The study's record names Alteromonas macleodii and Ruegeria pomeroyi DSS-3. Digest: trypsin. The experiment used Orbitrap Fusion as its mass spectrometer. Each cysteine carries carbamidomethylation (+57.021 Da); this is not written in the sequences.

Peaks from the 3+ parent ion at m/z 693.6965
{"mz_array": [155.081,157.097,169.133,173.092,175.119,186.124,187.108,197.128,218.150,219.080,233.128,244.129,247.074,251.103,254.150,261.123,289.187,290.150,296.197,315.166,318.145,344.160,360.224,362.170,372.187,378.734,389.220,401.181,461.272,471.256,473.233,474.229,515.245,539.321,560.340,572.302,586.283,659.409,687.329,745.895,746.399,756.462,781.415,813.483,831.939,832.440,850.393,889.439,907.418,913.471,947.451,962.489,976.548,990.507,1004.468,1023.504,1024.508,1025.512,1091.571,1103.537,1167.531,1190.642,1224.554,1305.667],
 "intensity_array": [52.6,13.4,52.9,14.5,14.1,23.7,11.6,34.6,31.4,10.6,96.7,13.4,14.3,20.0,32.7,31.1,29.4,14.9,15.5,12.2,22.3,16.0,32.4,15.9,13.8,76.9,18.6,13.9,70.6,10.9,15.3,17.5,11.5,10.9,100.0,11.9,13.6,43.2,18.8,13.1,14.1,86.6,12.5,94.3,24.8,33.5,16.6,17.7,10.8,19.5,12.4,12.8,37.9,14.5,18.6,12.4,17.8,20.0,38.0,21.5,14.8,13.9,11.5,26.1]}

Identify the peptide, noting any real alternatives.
{"VGPYTAGKDVDYGPVVTAAAK": 0.99}

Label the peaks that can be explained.
560.340 y6 | 233.128 int. PY-CO | 813.483 y9 | 756.462 y8 | 378.734 y8 2+ | 461.272 y5 | 169.133 int. PV-CO | 155.081 int. GP | 659.409 y7 | 1091.571 y11 | 976.548 y10 | 197.128 int. PV | 832.440 y17 2+ isotope | 254.150 b3 | 360.224 y4 | 218.150 y2 | 261.123 int. PY | 289.187 y3 | 1305.667 y13 | 831.939 y17 2+ | 186.124 int. GK | 318.145 int. GPY | 1103.537 b11 | 913.471 y18 2+ | 889.439 b9 | 344.160 int. PYT-H2O | 362.170 int. PYT | 296.197 int. PVV | 990.507 y20 2+ | 173.092 int. TA | 746.399 y15 2+ isotope | 1190.642 y12 | 372.187 int. AGKD | 157.097 b2 | 244.129 int. KD | 745.895 y15 2+ | 781.415 y16 2+ | 315.166 int. TAAA | 539.321 int. PVVTAA